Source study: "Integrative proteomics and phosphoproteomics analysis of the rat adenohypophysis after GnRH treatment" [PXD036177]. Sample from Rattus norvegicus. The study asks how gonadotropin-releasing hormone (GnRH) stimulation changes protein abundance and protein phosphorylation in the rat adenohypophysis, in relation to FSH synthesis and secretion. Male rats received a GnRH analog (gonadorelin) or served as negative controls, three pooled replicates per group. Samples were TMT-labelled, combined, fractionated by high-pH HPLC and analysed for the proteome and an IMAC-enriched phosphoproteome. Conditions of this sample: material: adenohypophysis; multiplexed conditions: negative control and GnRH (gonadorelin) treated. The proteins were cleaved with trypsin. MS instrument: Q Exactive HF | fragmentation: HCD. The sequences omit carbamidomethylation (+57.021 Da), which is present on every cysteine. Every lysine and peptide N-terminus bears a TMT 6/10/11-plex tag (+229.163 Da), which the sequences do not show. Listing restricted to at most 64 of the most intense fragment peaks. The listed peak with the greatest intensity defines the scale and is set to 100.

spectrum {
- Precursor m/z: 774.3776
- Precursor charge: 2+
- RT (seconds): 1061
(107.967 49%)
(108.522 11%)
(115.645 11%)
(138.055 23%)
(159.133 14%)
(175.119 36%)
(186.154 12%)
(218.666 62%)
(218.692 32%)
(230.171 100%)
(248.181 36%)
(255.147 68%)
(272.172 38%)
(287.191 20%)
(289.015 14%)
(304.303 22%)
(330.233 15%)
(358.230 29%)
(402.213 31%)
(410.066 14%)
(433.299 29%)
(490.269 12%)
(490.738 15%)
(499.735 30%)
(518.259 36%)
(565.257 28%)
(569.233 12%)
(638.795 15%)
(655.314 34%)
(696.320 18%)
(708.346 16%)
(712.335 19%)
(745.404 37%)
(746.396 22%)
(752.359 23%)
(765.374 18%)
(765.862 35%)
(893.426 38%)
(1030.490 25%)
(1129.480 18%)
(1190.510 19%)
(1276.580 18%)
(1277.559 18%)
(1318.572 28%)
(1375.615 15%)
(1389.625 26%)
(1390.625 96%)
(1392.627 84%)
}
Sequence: GACHGQTGMFPR
Confidence: 99%
Modifications: only the fixed ones; Formula: C62[13C]4H103N20[15N]O18S2; Theoretical neutral mass: 1546.7336 Da; Error: +4.6 ppm; Share of listed intensity explained: 49%; Cleavages seen: 10 of 11; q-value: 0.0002; Protein match: Growth factor receptor-bound protein 2 (Grb2, P62994); Organism: Rattus norvegicus; Observed mass: 1546.741 Da
Fragment assignments: 175.119: y1 +R, 272.172: y2 +P, 708.346: y6, 893.426: y8 +GQ, 1030.490: y9 +H, 1190.510: y10 +C, 287.191: b1 +G, 358.230: b2 +A, 518.259: b3 +C, 655.314: b4 +H, 712.335: b5 +G, 499.735: b8 2+ +QTG, 565.257: b9 2+ +M, 1276.580: b10 +F, 638.795: b10 2+, 255.147: y2-NH3, 402.213: y3-NH3, 490.738: b8-H2O 2+, 330.233: a2, 490.269: a3, 765.374: prec-H2O 2+, 765.862: prec-NH3 2+, 230.171: cleaved tag